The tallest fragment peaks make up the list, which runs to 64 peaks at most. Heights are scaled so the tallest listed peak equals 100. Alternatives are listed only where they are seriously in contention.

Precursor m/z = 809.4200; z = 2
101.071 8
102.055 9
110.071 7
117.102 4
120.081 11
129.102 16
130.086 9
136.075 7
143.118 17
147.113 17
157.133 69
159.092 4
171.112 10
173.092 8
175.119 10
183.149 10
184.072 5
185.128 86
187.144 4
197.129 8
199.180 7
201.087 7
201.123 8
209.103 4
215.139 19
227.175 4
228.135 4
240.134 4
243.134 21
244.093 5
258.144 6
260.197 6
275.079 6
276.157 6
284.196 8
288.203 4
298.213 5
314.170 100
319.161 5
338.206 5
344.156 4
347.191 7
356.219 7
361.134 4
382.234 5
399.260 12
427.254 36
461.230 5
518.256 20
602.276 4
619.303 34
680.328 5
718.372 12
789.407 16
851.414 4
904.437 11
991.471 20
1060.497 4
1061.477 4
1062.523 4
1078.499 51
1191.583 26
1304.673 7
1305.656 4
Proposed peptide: AIEIISSDAVSANAEK
Estimated probability: 99%
Alternative assignments: -
Mass error: -0.2 ppm
Source protein: Uncharacterized protein (PCOR1329_LOCUS75424, A0ABN9XDU6)
Precursor neutral mass: 1616.825 Da
Stretches of unproven order: A1-I2, S11-A12
Fragment matches:
314.17	b(3)+
185.13	b(2)+
157.13	a(2)+
1078.50	y(11)+
427.25	b(4)+
619.30	y(6)+
1191.58	y(12)+
243.13	IE internal
991.47	y(10)+
215.14	IE-CO internal
147.11	y(1)+
143.12	AV-CO internal
129.10	y(1)-H2O+
789.41	y(8)+
718.37	y(7)+
399.26	a(4)+
904.44	y(9)+
171.11	AV internal
130.09	y(1)-NH3+
102.06	immonium E
201.12	IS internal
173.09	AE-CO internal
356.22	IEI internal
201.09	AE internal
1304.67	y(13)+
347.19	y(3)+
199.18	II-CO internal
258.14	y(2)-H2O+
276.16	y(2)+
338.21	IEI-H2O internal
461.23	y(4)+
602.28	y(6)-NH3+
227.18	II internal
344.16	SANA internal
361.13	SSDA internal
1060.50	y(11)-H2O+
1061.48	y(11)-NH3+

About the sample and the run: Species sampled: Prorocentrum donghaiense. Metaproteomic comparison of field-collected cells of the bloom-forming marine dinoflagellate Prorocentrum donghaiense at non-bloom, mid-bloom and late-bloom stages, asking how high biomass growth is sustained under low CO2 and inorganic nutrients. The deposited runs appear to be high-pH fractions of peptide samples. Proteolytic enzyme: trypsin. The peptide ions were fragmented by HCD; the mass spectrometer was Q Exactive HF.